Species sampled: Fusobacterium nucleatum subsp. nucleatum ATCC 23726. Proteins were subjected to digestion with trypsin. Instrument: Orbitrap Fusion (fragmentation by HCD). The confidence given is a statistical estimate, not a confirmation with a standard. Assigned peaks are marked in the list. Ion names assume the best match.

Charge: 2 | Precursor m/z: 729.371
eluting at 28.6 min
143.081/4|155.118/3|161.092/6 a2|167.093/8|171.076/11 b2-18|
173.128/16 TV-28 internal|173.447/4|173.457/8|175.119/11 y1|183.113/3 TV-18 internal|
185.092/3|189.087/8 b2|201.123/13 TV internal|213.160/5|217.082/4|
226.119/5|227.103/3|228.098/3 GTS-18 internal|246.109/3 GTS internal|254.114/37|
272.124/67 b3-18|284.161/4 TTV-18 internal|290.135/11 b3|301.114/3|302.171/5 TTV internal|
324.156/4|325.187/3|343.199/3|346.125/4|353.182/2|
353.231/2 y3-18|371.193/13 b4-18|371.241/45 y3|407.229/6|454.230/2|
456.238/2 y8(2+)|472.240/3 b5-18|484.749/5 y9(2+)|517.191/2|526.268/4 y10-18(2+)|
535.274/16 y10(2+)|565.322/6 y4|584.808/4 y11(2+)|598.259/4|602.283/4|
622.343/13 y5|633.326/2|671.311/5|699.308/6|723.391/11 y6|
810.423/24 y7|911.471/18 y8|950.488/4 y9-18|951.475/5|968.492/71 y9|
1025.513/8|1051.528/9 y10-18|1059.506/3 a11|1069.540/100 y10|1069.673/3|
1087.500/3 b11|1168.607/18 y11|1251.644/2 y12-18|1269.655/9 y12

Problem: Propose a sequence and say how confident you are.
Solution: STTVTGTSTGH[+57.0215]PVR
Assignment confidence: 0.90

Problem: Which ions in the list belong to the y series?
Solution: y1, y3, y4, y5, y6, y7, y8, y9, y10, y11 and y12.

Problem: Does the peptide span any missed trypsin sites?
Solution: It has none.